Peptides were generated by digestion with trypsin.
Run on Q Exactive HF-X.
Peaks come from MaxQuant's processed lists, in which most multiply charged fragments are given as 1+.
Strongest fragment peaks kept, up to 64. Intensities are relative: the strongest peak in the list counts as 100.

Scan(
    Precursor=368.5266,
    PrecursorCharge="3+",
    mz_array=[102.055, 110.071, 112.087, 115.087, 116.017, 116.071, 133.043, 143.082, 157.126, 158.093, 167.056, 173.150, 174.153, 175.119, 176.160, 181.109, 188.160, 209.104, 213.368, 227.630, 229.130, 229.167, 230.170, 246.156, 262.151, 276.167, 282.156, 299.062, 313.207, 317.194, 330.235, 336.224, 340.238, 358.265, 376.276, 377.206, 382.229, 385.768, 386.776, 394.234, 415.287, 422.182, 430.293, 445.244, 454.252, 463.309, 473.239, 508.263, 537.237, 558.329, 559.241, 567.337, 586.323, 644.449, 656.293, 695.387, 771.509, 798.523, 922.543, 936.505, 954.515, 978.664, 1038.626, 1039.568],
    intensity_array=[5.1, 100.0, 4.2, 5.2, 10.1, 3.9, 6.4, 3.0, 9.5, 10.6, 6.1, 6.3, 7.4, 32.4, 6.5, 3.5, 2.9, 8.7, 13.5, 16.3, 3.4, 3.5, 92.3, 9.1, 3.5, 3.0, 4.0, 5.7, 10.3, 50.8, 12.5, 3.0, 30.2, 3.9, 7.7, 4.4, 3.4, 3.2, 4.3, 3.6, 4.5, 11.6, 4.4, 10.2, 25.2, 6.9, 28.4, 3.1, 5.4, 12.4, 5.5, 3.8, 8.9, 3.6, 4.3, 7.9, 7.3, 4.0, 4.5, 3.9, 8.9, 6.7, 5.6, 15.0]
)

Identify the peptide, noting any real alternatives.
(+229.16)-M(+15.99)C(+57.02)LHAAR (99%)

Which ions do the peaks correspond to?
y1+: 175.12
y2+: 246.16
y3+: 317.19
y4+: 454.25
y4++: 227.63
y5+: 567.34
b1+: 377.21
b2+: 537.24
y1-NH3+: 158.09
y2-NH3+: 229.13
b2-CH4SO+: 473.24
b3-CH4SO+: 586.32
immonium H: 110.07
immonium R-NH3: 112.09
immonium C(cam): 133.04
tag ion: 230.17

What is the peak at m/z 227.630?
m/z 227.630 corresponds to y4++, i.e. the last 4 residues (HAAR), charge 2+.

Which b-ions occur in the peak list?
b1 and b2.

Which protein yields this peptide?
ER membrane protein complex subunit 9 (EMC9, Q9Y3B6), residues 14 to 20.